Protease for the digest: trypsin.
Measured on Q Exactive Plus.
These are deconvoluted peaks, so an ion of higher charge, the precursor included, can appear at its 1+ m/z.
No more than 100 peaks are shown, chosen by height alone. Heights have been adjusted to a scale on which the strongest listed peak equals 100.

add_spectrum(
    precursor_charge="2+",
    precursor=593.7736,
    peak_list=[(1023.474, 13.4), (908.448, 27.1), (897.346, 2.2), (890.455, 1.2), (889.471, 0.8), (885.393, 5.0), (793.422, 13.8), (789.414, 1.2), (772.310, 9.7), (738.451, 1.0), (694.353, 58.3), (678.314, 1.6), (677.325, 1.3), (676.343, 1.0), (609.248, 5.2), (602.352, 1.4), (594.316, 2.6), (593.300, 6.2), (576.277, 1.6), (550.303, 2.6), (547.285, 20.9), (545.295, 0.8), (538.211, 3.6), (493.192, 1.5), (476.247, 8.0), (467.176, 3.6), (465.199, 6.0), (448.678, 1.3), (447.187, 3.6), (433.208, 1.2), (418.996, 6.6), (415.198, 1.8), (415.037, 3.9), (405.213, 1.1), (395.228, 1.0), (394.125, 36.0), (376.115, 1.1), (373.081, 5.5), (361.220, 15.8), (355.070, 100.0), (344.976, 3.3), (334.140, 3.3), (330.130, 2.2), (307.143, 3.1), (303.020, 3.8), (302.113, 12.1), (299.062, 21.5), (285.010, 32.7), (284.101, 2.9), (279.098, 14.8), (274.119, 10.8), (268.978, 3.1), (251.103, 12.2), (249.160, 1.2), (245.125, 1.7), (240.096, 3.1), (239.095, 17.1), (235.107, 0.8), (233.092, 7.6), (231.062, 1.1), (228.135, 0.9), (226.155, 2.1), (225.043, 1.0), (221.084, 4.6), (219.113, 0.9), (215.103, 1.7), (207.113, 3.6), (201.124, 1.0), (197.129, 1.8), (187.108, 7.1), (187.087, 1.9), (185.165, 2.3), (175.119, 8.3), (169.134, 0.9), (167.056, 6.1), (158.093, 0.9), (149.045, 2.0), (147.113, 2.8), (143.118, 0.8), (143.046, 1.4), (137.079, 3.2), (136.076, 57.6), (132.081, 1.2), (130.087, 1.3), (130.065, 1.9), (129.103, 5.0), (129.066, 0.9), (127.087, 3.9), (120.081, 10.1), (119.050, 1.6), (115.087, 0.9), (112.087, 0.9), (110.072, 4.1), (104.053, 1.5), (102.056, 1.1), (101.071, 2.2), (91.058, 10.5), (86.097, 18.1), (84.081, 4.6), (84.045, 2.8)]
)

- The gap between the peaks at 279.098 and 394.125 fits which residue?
  With a residue mass of 115.027, aspartate (D) matches the gap of 115.027.

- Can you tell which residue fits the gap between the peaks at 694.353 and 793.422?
  The spacing comes out at 99.069. That corresponds to valine (V), residue mass 99.068.

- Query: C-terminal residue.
  Arginine, symbol R.

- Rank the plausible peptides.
  YDDVFADVSR
Confidence: 0.99
Other contenders: none close

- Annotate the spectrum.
  immonium R-NH3 = 112.09, immonium F = 120.08, immonium Y = 136.08, immonium Y isotope = 137.08, y1-NH3 = 158.09, y1 = 175.12, int. VS = 187.11, int. DV = 215.10, int. FA = 219.11, int. DD = 231.06, y2-NH3 = 245.13, a2 = 251.10, b2 = 279.10, int. DDV = 330.13, int. FAD = 334.14, y3 = 361.22, b3-H2O = 376.12, b3 = 394.13, int. DVFA = 433.21, a4 = 465.20, y4 = 476.25, b4 = 493.19, y5 = 547.29, y6-H2O = 676.34, y6-NH3 = 677.33, y6 = 694.35, y7 = 793.42, y8 = 908.45, y9 = 1023.47

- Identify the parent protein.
  Dihydropteroate synthase (folP, A0A7H8UCP3), residues 154 to 163.

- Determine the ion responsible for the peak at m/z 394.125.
  For m/z 394.125, the assignment is b3: the first 3 residues (YDD), charge 1+.

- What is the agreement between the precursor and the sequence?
  Against the calculated m/z of 593.7724, the error is +2.0 ppm.